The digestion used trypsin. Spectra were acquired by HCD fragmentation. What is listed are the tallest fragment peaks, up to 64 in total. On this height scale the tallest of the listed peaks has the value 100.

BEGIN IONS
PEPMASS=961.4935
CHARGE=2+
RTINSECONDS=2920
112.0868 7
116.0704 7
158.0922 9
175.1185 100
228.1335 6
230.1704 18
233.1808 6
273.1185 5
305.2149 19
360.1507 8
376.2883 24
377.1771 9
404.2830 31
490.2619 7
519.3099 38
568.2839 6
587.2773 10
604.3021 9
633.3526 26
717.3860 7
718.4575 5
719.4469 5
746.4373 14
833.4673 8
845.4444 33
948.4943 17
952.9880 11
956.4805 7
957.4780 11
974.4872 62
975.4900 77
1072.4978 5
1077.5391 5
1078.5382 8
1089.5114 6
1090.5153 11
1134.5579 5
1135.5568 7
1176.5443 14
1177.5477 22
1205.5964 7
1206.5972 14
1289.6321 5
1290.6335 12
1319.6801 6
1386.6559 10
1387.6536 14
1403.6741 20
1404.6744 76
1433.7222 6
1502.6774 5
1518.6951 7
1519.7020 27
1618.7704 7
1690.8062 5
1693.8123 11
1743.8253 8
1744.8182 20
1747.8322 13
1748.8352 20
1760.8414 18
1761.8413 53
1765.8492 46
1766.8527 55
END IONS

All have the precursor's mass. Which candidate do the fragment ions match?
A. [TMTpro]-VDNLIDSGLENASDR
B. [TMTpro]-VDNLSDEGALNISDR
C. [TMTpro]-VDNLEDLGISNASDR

Result: B, [TMTpro]-VDNLSDEGALNISDR.

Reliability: 0.99
Marked peaks: 175.12 y1 | 974.49 y9 | 519.31 b2 | 845.44 y8 | 404.28 b1 | 633.35 b3 | 376.29 a1 | 1403.67 y13 | 305.21 whole tag | 948.49 b6 | 1387.65 y13-NH3 isotope | 746.44 b4 | 1176.54 y11 | 952.99 prec-NH3^2+ | 587.28 y5-NH3 | 1386.66 y13-NH3 | 604.30 y5 | 158.09 y1-NH3 | 377.18 y3 | 833.47 b5 | 360.15 y3-NH3 | 1205.60 b9 | 112.09 Imm-R-NH3 | 956.48 y9-H2O | 717.39 y6 | 1135.56 b8 isotope | 1518.70 y14 | 490.26 y4 | 228.13 internal-NL | 1089.51 y10 | 1134.56 b8 | 273.12 y2-NH3 | 1077.54 b7 | 1072.50 y10-NH3 | 1289.63 y12